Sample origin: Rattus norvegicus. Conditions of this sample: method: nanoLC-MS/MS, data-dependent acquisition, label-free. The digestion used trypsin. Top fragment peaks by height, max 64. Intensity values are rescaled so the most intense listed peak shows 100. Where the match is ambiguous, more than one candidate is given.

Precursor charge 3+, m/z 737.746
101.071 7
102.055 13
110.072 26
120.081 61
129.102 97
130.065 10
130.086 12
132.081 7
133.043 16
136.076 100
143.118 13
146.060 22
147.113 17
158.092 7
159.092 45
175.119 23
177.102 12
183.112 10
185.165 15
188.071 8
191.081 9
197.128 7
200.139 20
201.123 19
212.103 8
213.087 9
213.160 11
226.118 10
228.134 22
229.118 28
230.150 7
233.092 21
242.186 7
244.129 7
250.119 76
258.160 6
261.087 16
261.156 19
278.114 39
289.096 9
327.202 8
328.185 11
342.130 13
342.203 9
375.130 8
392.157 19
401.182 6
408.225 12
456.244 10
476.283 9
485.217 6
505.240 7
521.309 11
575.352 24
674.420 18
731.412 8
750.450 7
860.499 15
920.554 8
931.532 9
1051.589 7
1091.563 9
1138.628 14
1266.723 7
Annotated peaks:
147.11	y1 +K
261.16	y2 +N
408.23	y3 +F
521.31	y4 +L
750.45	y6 +TK
920.55	y8 +GI
1051.59	y9 +M
1138.63	y10 +S
1266.72	y11 +K
278.11	b2 +NY
392.16	b3 +N
505.24	b4 +L
129.10	y1-H2O
130.09	y1-NH3
244.13	y2-NH3
261.09	b2-NH3
375.13	b3-NH3
250.12	a2
327.20	internal NLV
328.19	internal VEV
342.20	internal LVE
456.24	internal NLVE
102.06	immonium E
120.08	immonium F
136.08	immonium Y
Proposed sequence: NYNLVEVLKSMGITKLFNK (firm)
Theoretical neutral mass: 2210.2133 Da; Share of listed intensity explained: 53%; Cleavages seen: 12 of 18; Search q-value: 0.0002; Source protein: Heparin cofactor 2 (Serpind1, Q64268); Observed mass: 2210.216 Da; Order not shown by the fragments: N1-Y2, V5-L8, G12-I13, T14-K15